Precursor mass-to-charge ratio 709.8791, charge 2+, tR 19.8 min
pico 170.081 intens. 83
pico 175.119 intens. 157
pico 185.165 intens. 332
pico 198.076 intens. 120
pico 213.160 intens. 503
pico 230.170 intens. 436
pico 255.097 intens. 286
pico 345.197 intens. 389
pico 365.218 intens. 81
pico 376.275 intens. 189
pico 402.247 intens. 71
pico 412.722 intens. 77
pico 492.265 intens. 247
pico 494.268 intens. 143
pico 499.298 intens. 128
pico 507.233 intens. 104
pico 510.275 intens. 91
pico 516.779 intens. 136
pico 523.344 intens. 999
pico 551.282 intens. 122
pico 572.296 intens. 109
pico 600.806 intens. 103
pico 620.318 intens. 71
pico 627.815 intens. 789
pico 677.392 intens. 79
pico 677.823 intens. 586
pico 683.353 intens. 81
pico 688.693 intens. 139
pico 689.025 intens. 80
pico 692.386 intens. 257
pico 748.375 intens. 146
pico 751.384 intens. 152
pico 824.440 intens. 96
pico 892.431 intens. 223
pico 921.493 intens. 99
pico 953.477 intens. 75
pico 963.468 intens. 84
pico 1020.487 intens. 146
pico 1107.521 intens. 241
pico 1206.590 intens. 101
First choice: LVVSGAGSGAIAC(cam)TR, firm, 99%
Formula: C58H103N19O20S
Monoisotopic mass: 1417.7347 Da
Bonds covered: 9 of 14
Neutral mass: 1417.744 Da
Identified fragments: b2 = 213.160, a2 = 185.165, y12 = 1107.521, y9 = 892.431, y1 = 175.119, y11 = 1020.487, y7 = 748.375, y4 = 507.233, y13 = 1206.590, y10 = 963.468, y5 = 620.318

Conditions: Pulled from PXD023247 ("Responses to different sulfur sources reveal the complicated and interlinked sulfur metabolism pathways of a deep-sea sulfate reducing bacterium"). The origin of the sample is Oceanidesulfovibrio marinus. A sulfate-reducing bacterium isolated from deep-sea cold seep sediment was grown in sulfate-reducing medium with different added sulfur sources (sulfate, thiosulfate, sulfite, sulfide) or incubated in situ at a cold seep versus the laboratory, and its proteome was compared by TMT-labelled quantitative proteomics. The runs are high-pH reverse-phase fractions of a pooled TMT-labelled peptide mixture. Experimental condition: run type: fraction series; strain: CS1; material: cells. Digestion was done with trypsin. The peptide ions were fragmented by HCD; the mass spectrometer was Q Exactive Plus.